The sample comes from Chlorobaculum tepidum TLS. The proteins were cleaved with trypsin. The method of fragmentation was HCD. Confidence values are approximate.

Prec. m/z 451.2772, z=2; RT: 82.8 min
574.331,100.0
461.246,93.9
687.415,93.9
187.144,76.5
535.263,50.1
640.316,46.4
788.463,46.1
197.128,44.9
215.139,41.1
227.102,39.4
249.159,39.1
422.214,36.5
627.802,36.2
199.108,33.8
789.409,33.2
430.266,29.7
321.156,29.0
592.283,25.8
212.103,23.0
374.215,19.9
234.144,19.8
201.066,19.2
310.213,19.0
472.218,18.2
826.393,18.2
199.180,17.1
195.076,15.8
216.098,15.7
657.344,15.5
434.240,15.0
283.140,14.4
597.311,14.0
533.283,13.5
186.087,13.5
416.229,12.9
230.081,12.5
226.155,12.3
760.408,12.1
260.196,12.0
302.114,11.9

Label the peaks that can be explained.
374.215 y4+, 461.246 y5+, 574.331 y6+, 687.415 y7+, 788.463 y8+, 215.139 b2+, 197.128 b2-H2O+, 310.213 b3-H2O+, 187.144 a2+, 216.098 SGA internal

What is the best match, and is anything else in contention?
ITILSGAAR (confidence 99%)